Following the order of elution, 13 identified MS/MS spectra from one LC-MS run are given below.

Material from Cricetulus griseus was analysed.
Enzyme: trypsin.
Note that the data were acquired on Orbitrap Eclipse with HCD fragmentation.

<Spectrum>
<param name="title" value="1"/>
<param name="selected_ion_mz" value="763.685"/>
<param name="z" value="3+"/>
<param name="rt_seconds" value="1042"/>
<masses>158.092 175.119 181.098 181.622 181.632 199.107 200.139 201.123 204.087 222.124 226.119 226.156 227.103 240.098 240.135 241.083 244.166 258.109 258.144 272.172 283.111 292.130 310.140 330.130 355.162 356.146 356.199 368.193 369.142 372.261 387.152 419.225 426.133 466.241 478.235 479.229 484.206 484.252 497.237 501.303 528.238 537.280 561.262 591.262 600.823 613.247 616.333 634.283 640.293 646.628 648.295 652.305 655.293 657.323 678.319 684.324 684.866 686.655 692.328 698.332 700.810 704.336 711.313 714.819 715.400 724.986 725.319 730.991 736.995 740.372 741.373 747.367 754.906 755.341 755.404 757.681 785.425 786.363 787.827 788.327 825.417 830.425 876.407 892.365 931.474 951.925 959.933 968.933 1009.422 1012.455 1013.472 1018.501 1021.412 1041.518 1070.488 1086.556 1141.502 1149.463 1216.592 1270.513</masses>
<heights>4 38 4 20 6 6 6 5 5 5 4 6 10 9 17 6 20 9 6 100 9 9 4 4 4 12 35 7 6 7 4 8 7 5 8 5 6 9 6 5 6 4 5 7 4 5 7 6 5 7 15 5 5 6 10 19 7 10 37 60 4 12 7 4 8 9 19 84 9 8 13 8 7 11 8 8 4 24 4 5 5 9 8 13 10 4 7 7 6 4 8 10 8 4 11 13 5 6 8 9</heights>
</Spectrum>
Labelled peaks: 222.124 is b2-H2O; 226.156 is y2-H2O; 240.135 is b2; 244.166 is y2; 368.193 is b3; 372.261 is y3; 466.241 is y8²⁺; 479.229 is b4-H2O; 497.237 is b4; 501.303 is y4; 528.238 is b9²⁺; 616.333 is y5; 715.400 is y6; 757.681 is p-H2O³⁺; 787.827 is b14²⁺; 788.327 is b14²⁺+i; 830.425 is y7; 931.474 is y8; 1018.501 is y9
Peptide: (-17.03)-QKQEEGKEDDTSTDVDEKPK (high, 90%)
Explained intensity: 14% | Bond coverage: 12 of 19 | From protein: Monocarboxylate transporter 1 (Slc16a1, G3IDS7) | Protein's organism: Cricetulus griseus | Neutral mass: 2288.033 Da

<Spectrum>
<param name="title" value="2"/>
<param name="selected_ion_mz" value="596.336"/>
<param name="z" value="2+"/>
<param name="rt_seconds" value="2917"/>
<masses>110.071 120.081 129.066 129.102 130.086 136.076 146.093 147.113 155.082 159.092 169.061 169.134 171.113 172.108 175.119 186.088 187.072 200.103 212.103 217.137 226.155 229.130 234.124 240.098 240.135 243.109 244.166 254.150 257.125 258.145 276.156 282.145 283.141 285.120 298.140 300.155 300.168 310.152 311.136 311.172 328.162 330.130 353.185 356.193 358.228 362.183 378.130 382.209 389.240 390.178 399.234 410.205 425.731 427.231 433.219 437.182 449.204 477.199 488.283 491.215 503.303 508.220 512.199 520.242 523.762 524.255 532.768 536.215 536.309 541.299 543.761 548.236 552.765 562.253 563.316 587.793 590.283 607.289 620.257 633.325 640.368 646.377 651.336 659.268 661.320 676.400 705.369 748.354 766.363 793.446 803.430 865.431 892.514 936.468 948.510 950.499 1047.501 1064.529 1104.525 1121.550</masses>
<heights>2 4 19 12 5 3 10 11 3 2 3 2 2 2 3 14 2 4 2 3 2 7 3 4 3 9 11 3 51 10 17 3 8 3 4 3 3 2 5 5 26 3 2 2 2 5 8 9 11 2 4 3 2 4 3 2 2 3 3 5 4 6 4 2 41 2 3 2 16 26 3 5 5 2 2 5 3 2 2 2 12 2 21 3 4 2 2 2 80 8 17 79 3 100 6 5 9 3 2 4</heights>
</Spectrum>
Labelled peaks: 120.081 is immonium F; 129.102 is y1-H2O; 130.086 is y1-NH3; 147.113 is y1; 169.061 is b2-H2O; 187.072 is b2; 258.145 is y2-H2O; 276.156 is y2; 282.145 is b3-H2O; 300.155 is b3; 389.240 is y3; 503.303 is y8²⁺; 646.377 is y5; 793.446 is y6; 803.430 is b7; 892.514 is y7
Peptide: ADLVFKEIEK (high, 90%)
Explained intensity: 13% | Bond coverage: 7 of 9 | From protein: Sterol carrier protein 2 (Scp2, G3GW11) | Protein's organism: Cricetulus griseus | Neutral mass: 1190.657 Da
Apparently also in the isolation window: AGNFYVPAEPK (2+, m/z 596.81): 129.066 is b2; 243.109 is b3; 244.166 is y2; 390.178 is b4; 541.299 is y5; 640.368 is y6; 950.499 is y8

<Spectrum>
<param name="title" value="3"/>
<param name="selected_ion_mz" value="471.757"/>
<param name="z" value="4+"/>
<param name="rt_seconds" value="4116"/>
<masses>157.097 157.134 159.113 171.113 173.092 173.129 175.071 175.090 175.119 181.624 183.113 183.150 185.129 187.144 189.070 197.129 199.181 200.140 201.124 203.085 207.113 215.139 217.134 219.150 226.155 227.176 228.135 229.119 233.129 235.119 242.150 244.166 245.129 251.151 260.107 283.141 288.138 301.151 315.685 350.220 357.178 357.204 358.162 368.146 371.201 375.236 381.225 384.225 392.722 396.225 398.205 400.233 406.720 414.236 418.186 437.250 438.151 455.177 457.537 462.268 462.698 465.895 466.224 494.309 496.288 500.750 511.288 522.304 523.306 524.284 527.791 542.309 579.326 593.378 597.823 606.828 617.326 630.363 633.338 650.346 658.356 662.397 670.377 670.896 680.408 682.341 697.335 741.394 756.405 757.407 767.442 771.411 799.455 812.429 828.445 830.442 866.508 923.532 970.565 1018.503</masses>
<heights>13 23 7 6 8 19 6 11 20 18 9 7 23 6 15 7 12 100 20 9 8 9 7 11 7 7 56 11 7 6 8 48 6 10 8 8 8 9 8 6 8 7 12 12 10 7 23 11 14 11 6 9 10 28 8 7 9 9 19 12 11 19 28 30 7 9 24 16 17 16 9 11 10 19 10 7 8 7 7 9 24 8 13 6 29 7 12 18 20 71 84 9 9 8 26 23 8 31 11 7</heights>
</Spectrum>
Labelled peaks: 226.155 is y2-H2O; 244.166 is y2; 260.107 is int AMG; 283.141 is b3-H2O; 288.138 is int MGV; 301.151 is b3; 350.220 is int VIH; 371.201 is b7-H2O²⁺; 381.225 is y3; 384.225 is y7²⁺; 396.225 is b4-H2O; 406.720 is b8-H2O²⁺; 414.236 is b4; 437.250 is int SVIH; 462.268 is y9²⁺; 494.309 is y4; 500.750 is b10-H2O²⁺; 511.288 is b5; 527.791 is y10²⁺; 593.378 is y5; 630.363 is a6; 658.356 is b6; 662.397 is y6-H2O; 680.408 is y6; 741.394 is b7-H2O; 767.442 is y7; 812.429 is b8-H2O; 830.442 is b8; 866.508 is y8; 923.532 is y9; 1018.503 is b10
Peptide: DGKLPFTAMGVSSVIHPK (very high, 99%)
Explained intensity: 36% | Bond coverage: 13 of 17 | Neutral mass: 1882.999 Da

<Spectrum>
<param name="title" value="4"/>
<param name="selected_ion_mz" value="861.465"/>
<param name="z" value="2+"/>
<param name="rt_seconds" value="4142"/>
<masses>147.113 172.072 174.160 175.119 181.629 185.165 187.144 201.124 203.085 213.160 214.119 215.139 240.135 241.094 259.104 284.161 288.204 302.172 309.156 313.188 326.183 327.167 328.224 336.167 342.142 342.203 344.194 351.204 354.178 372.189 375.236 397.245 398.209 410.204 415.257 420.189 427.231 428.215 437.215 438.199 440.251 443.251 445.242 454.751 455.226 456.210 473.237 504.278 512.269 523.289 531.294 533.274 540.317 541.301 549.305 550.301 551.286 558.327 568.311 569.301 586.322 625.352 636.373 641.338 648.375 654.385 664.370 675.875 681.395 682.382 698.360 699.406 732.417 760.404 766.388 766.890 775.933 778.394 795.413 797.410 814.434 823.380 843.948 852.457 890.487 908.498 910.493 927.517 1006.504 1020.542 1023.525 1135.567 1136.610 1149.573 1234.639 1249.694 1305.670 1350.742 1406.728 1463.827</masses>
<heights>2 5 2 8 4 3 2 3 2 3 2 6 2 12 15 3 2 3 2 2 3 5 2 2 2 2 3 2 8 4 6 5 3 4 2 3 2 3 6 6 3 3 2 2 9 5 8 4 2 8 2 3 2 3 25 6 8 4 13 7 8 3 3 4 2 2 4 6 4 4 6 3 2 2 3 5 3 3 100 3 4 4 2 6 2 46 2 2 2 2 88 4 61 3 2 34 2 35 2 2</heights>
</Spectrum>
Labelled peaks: 172.072 is b2; 175.119 is y1; 187.144 is int LT-CO; 201.124 is int SL; 215.139 is int LT; 241.094 is b3-H2O; 259.104 is b3; 284.161 is int SLT-H2O; 288.204 is y2; 302.172 is int SLT; 328.224 is int LTL; 342.203 is int LID; 344.194 is a4; 354.178 is b4-H2O; 372.189 is b4; 375.236 is y3; 415.257 is int SLTL; 443.251 is int TLID; 445.242 is a5; 454.751 is y8²⁺; 455.226 is b5-H2O; 456.210 is b5-NH3; 473.237 is b5; 504.278 is y4; 512.269 is y9²⁺; 558.327 is a6; 568.311 is b6-H2O; 569.301 is b6-NH3; 586.322 is b6; 625.352 is y11²⁺; 641.338 is y5; 675.875 is y12²⁺; 681.395 is b7-H2O; 682.382 is b7-NH3; 698.360 is y6; 699.406 is b7; 732.417 is y13²⁺; 775.933 is y14²⁺; 778.394 is y7-NH3; 795.413 is y7; 797.410 is b8-NH3; 814.434 is b8; 852.457 is p-H2O²⁺; 890.487 is y8-H2O; 908.498 is y8; 910.493 is b9-NH3; 927.517 is b9; 1006.504 is y9-NH3; 1023.525 is y9; 1136.610 is y10; 1249.694 is y11; 1350.742 is y12; 1463.827 is y13
Peptide: GNSLTLIDLPGHESLR (very high, 99%)
Explained intensity: 77% | Bond coverage: 14 of 15 | Neutral mass: 1720.915 Da

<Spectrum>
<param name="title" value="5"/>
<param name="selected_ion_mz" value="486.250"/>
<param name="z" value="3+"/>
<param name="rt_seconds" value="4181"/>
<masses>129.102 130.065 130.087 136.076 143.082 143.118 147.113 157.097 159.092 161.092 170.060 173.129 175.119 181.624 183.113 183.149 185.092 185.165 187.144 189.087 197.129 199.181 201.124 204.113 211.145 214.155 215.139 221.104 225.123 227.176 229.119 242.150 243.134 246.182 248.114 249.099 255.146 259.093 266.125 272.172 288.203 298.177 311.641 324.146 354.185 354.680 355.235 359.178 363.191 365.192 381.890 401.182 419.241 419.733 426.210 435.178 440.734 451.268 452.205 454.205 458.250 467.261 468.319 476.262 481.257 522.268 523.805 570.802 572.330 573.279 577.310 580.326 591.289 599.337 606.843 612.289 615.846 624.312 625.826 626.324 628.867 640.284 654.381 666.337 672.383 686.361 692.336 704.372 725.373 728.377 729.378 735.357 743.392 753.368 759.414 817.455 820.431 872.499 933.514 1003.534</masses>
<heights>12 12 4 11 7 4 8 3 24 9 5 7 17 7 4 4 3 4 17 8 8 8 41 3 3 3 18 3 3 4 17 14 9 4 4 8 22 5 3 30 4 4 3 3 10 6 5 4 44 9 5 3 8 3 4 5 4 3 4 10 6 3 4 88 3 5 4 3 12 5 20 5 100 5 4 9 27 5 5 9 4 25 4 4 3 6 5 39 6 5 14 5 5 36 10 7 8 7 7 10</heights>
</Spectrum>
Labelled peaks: 159.092 is immonium W; 161.092 is a2; 175.119 is y1; 189.087 is b2; 199.181 is int LL-CO; 227.176 is int LL; 255.146 is y2-NH3; 266.125 is int QH; 272.172 is y2; 311.641 is b5-H2O²⁺; 324.146 is int HW; 419.241 is y3; 426.210 is a4; 452.205 is int QHW; 454.205 is b4; 458.250 is y4-H2O; 476.262 is y4; 570.802 is y9²⁺; 573.279 is y5-H2O; 591.289 is y5; 612.289 is a5; 625.826 is y10-H2O²⁺; 626.324 is y10-NH3²⁺; 640.284 is b5; 686.361 is y6-H2O; 704.372 is y6; 725.373 is a6; 735.357 is b6-H2O; 753.368 is b6; 817.455 is y7; 1003.534 is y8
Peptide: STQHWLLDGFPR (very high, 99%)
Explained intensity: 49% | Bond coverage: 10 of 11 | Neutral mass: 1455.728 Da
Apparently also in the isolation window: DISPLLKDPASFR (3+, m/z 486.94): 229.119 is b2; 577.310 is y5; 692.336 is y6; 820.431 is y7; 933.514 is y8

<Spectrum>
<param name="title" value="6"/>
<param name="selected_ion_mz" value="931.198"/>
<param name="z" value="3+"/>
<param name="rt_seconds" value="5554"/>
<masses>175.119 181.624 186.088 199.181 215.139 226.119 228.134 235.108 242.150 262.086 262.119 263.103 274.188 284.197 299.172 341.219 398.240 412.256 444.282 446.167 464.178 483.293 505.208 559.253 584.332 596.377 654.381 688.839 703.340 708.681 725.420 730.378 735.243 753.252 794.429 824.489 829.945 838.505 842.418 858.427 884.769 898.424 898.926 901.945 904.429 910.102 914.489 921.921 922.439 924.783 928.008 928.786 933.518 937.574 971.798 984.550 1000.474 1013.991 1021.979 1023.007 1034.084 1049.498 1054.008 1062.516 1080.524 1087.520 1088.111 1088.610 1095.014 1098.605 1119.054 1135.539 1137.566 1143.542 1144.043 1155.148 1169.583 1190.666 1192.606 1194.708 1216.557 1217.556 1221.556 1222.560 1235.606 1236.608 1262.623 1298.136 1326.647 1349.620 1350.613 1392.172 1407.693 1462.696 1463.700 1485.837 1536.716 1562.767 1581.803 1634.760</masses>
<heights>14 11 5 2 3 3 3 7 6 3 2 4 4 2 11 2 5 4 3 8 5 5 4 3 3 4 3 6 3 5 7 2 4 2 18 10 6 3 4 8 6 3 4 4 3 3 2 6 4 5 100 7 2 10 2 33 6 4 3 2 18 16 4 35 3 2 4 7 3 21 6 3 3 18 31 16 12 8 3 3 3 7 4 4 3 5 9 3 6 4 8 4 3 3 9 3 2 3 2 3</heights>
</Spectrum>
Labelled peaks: 175.119 is y1; 274.188 is y2; 284.197 is b3; 341.219 is int VLQ; 412.256 is b4; 483.293 is b5; 584.332 is y10²⁺; 596.377 is b6; 725.420 is b7; 794.429 is y14²⁺; 824.489 is b8; 829.945 is y15²⁺; 914.489 is y8; 928.008 is y17²⁺; 937.574 is b9; 984.550 is y18²⁺; 1034.084 is y19²⁺; 1098.605 is y20²⁺; 1155.148 is y21²⁺; 1190.666 is y22²⁺
Peptide: AVLQALEVLPVAPPPEPRPLTAEEVR (very high, 99%)
Explained intensity: 40% | Bond coverage: 13 of 25 | Neutral mass: 2790.572 Da

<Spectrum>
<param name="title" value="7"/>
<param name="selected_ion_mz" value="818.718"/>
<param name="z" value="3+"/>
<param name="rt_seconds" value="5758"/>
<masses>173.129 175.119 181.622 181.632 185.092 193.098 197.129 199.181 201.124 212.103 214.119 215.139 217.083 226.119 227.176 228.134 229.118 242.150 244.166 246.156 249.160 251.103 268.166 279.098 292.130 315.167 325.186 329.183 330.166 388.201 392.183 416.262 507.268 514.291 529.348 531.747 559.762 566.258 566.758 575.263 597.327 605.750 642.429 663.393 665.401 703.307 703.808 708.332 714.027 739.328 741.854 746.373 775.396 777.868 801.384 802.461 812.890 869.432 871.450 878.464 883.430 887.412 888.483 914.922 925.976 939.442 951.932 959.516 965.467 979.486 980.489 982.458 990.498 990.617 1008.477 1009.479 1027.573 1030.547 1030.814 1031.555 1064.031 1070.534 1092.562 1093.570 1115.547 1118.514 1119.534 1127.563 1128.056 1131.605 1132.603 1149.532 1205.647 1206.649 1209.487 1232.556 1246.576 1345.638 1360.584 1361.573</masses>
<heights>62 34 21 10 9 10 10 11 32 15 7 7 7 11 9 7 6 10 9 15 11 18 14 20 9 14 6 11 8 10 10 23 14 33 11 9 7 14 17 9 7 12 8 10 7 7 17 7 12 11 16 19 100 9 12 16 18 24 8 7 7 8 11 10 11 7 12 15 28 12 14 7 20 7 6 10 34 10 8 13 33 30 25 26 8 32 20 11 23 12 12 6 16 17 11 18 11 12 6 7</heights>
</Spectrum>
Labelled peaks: 175.119 is y1; 246.156 is y2; 251.103 is a2; 279.098 is b2; 392.183 is b3; 416.262 is y4; 514.291 is y9²⁺; 529.348 is y5; 642.429 is y6; 802.461 is y7; 1027.573 is y9
Peptide: DYIQSTMETENDPQC(+57.02)LLGLAR (very high, 99%)
Explained intensity: 15% | Bond coverage: 9 of 20 | From protein: non-specific serine/threonine protein kinase (Tp53rk, A0A8C2MBW2) | Protein's organism: Cricetulus griseus | Neutral mass: 2453.132 Da

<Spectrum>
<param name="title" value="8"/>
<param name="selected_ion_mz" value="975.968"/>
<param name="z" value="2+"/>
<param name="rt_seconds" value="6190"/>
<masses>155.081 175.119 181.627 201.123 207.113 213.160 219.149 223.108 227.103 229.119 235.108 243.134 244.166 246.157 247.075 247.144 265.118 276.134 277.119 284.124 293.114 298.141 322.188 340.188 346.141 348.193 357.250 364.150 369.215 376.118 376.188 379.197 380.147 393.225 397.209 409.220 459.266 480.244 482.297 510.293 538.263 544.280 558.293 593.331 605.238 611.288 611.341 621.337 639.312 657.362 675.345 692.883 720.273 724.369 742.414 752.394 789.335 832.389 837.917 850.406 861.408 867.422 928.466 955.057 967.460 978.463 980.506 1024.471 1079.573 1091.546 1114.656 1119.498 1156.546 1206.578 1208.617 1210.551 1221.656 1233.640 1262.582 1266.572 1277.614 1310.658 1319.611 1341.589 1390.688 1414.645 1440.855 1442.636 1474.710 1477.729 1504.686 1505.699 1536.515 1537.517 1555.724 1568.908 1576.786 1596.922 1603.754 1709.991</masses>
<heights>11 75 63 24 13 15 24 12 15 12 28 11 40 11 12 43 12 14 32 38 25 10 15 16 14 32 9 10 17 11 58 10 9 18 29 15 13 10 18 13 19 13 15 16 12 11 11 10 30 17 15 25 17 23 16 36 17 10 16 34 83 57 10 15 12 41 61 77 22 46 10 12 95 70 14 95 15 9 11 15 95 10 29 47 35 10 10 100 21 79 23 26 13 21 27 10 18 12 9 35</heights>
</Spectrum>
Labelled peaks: 155.081 is b2; 175.119 is y1; 284.124 is b3; 369.215 is a4; 379.197 is b4-H2O; 397.209 is b4; 482.297 is a5; 510.293 is b5; 861.408 is y7; 967.460 is p-NH3²⁺
Peptide: GPELINM(+15.99)YVGQSEENVR (high, 90%)
Explained intensity: 12% | Bond coverage: 6 of 16 | Neutral mass: 1949.921 Da
Apparently also in the isolation window: VFEVSLADLQNDEVAFR (2+, m/z 976.50): 247.144 is b2; 322.188 is y2; 376.188 is b3; 393.225 is y3; 621.337 is y5; 850.406 is y7; 978.463 is y8; 1091.546 is y9; 1206.578 is y10; 1277.614 is y11; 1477.729 is y13

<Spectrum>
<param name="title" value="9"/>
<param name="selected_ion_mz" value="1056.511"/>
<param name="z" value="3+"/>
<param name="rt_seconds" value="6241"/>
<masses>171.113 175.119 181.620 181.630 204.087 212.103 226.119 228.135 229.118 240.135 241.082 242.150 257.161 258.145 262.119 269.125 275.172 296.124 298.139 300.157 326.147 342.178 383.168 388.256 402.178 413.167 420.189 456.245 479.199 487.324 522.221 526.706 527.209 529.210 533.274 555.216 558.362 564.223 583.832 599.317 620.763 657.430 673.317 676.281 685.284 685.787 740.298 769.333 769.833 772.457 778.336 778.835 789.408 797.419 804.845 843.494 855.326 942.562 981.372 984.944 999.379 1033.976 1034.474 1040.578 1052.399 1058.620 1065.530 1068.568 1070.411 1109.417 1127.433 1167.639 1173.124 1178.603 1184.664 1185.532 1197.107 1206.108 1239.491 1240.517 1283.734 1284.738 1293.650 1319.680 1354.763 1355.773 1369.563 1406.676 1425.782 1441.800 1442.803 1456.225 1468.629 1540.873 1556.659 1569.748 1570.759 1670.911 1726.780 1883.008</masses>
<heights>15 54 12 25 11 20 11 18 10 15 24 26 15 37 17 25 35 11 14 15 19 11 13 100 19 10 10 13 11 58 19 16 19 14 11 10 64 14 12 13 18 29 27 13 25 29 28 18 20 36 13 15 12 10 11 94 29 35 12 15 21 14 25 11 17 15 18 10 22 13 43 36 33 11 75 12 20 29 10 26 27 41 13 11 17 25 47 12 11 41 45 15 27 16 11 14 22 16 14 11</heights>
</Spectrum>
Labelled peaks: 212.103 is int PGG; 241.082 is b2-H2O; 242.150 is int AGL; 257.161 is y2-H2O; 258.145 is y2-NH3; 269.125 is int PGGG; 275.172 is y2; 300.157 is int GLE; 326.147 is int PGGGG; 342.178 is int VQN; 383.168 is int PGGGGG; 388.256 is y3; 413.167 is b4; 487.324 is y4; 527.209 is b6; 558.362 is y5; 583.832 is y11-H2O²⁺; 657.430 is y6; 772.457 is y7; 843.494 is y8; 942.562 is y9; 1167.639 is y11-NH3; 1178.603 is y24²⁺; 1184.664 is y11; 1283.734 is y12; 1284.738 is y12+i; 1354.763 is y13; 1355.773 is y13+i; 1441.800 is y14; 1442.803 is y14+i; 1540.873 is y15
Peptide: (+42.01)-SEPGGGGGGGGGEDGSAGLEVSAVQNVADVAVLQK (very high, 99%)
Explained intensity: 46% | Bond coverage: 16 of 34 | From protein: Cytoplasmic dynein 1 heavy chain 1 (Dync1h1, A0A8C2QIZ6) | Protein's organism: Cricetulus griseus | Neutral mass: 3166.511 Da

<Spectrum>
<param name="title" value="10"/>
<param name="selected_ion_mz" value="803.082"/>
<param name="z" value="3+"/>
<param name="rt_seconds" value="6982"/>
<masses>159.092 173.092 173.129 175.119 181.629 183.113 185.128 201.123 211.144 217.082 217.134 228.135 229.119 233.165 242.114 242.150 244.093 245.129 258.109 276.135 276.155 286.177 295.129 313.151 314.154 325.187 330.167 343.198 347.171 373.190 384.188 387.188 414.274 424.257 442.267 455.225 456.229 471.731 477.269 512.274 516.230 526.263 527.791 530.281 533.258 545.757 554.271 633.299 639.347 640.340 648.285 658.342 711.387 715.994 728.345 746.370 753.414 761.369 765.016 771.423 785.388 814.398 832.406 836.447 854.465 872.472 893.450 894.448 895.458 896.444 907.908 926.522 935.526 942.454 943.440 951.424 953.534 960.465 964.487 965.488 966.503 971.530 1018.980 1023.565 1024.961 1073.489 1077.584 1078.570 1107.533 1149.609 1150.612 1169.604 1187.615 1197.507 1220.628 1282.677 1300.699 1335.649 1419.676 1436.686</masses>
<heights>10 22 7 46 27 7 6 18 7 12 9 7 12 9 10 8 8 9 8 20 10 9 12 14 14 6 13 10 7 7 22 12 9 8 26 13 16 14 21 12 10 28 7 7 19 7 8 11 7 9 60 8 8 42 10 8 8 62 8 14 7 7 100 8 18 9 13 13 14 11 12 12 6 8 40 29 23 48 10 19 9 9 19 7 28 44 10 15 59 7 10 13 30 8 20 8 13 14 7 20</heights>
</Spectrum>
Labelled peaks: 173.092 is b2; 173.129 is int TV-CO; 183.113 is int TV-H2O; 185.128 is int AL; 201.123 is int TV; 217.082 is int SE; 229.119 is int DL; 242.150 is int ALG; 244.093 is int DQ; 258.109 is int QE; 276.135 is int FQ; 276.155 is y2; 286.177 is b3; 325.187 is b4-H2O; 330.167 is int SEL; 343.198 is b4; 347.171 is int FQA; 387.188 is y3-H2O; 414.274 is a5; 424.257 is b5-H2O; 442.267 is b5; 471.731 is y8-H2O²⁺; 516.230 is y4-NH3; 533.258 is y4; 545.757 is y9-NH3²⁺; 554.271 is y9²⁺; 648.285 is y5; 658.342 is b7; 753.414 is b8-H2O; 761.369 is y6; 771.423 is b8; 814.398 is y7-H2O; 832.406 is y7; 854.465 is b9-H2O; 872.472 is b9; 942.454 is y8-H2O; 943.440 is y8-NH3; 953.534 is b10-H2O; 960.465 is y8; 1107.533 is y9; 1169.604 is b12-H2O; 1187.615 is b12; 1220.628 is y10; 1300.699 is b13; 1335.649 is y11; 1419.676 is y12-NH3; 1436.686 is y12
Peptide: TALGVSELTVTDLFQAIDQEEK (very high, 99%)
Explained intensity: 54% | Bond coverage: 17 of 21 | Neutral mass: 2406.224 Da

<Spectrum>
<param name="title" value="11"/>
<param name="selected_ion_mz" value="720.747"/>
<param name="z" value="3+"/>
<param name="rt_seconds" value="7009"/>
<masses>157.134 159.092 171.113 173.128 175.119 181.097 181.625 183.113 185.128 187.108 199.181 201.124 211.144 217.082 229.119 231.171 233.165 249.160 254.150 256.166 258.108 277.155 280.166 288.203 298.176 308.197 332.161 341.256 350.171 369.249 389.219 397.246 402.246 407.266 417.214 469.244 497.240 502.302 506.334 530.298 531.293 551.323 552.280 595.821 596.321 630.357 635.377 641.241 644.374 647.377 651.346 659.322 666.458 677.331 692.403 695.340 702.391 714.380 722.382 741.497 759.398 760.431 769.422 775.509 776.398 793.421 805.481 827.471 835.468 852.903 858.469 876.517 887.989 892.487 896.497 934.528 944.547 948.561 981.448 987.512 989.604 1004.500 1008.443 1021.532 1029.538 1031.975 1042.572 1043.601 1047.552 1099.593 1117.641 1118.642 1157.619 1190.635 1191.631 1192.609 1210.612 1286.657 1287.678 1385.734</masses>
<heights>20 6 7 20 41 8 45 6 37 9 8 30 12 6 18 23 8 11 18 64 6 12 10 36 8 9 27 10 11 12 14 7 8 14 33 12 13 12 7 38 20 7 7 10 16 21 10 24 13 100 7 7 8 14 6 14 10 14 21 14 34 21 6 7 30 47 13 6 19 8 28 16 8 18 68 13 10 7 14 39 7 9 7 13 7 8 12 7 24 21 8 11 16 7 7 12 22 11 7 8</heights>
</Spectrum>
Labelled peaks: 157.134 is a2; 175.119 is y1; 185.128 is b2; 256.166 is b3; 288.203 is y2; 308.197 is int LPP; 341.256 is a4; 369.249 is b4; 407.266 is int PPLV; 506.334 is int PPLVV; 635.377 is int PPLVVE; 644.374 is y5; 759.398 is y6; 775.509 is b8; 858.469 is y7; 887.989 is y16-NH3²⁺; 896.497 is y16²⁺; 987.512 is y8; 1157.619 is y10; 1286.657 is y11; 1385.734 is y12
Peptide: ALALPPLVVEGIEVDQLDLR (very high, 99%)
Explained intensity: 29% | Bond coverage: 12 of 19 | From protein: General transcription factor 3C polypeptide 3 (Gtf3c3, G3IKV5) | Protein's organism: Cricetulus griseus | Neutral mass: 2159.219 Da

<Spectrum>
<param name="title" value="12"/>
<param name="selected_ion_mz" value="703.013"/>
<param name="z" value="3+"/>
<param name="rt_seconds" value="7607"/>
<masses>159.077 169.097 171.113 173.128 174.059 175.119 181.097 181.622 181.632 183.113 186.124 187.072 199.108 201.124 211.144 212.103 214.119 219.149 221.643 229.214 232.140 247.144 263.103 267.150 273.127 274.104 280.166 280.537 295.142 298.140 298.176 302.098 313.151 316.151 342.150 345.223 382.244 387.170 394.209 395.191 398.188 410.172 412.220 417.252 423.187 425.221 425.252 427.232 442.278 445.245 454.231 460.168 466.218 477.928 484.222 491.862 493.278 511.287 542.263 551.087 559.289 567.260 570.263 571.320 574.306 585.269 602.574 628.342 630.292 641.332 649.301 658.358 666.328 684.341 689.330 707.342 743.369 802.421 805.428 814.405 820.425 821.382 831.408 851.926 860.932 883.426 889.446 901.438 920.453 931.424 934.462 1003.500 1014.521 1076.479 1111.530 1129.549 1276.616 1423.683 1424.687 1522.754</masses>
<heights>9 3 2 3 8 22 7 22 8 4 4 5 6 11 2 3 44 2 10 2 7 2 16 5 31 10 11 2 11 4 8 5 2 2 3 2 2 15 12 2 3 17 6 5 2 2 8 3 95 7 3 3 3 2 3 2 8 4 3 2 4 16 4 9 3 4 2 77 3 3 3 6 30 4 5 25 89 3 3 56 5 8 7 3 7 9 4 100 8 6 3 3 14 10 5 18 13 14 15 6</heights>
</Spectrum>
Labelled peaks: 159.077 is int SA; 171.113 is int LG; 173.128 is int TV-CO; 174.059 is b1; 175.119 is y1; 181.097 is int PT-H2O; 183.113 is int TV-H2O; 186.124 is int VN-CO; 187.072 is int AD; 199.108 is int PT; 201.124 is int TV; 211.144 is int PL; 212.103 is int NP; 214.119 is int VN; 219.149 is int VF-CO; 221.643 is y4²⁺; 232.140 is y2; 247.144 is int VF; 263.103 is int FD; 267.150 is int FF-CO; 273.127 is b2; 274.104 is int SAD; 280.166 is int PTV-H2O; 295.142 is int FF; 298.140 is int DIS-H2O; 298.176 is int PTV; 302.098 is int DGE; 313.151 is int NPT; 316.151 is int DIS; 345.223 is y3; 387.170 is b3; 410.172 is int FFD; 412.220 is int VNPT; 425.252 is y4-NH3; 442.278 is y4; 445.245 is int PTVF; 484.222 is b4; 567.260 is b5-H2O; 571.320 is y5; 585.269 is b5; 628.342 is y6; 666.328 is b6-H2O; 684.341 is b6; 707.342 is int PTVFFD; 743.369 is y7; 814.405 is y8; 831.408 is b7; 851.926 is y16-H2O²⁺; 860.932 is y16²⁺; 883.426 is y9-H2O; 901.438 is y9; 1014.521 is y10; 1076.479 is b9-NH3; 1111.530 is y11-H2O; 1129.549 is y11; 1276.616 is y12; 1423.683 is y13; 1424.687 is y13+i; 1522.754 is y14
Peptide: (+42.01)-MVNPTVFFDISADGEPLGR (very high, 99%)
Explained intensity: 84% | Bond coverage: 18 of 18 | Neutral mass: 2106.017 Da

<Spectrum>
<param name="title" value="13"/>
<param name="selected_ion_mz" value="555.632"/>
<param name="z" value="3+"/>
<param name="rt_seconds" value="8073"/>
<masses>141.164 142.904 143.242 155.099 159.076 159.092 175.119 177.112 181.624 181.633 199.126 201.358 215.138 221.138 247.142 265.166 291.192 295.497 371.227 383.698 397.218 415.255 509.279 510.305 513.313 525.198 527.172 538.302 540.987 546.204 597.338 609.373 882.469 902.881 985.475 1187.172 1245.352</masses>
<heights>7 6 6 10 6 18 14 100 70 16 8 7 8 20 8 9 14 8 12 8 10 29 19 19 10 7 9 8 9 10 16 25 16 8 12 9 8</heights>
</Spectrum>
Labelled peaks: 159.092 is immonium W; 247.142 is b5-NH3²⁺; 265.166 is b3-H2O; 383.698 is y6-NH3²⁺; 397.218 is y3; 510.305 is b5; 597.338 is y5; 609.373 is b6; 882.469 is b9; 985.475 is y8
Peptide: KPGINVASDWSIHLQ (high, 90%)
Explained intensity: 24% | Bond coverage: 6 of 14 | Neutral mass: 1663.874 Da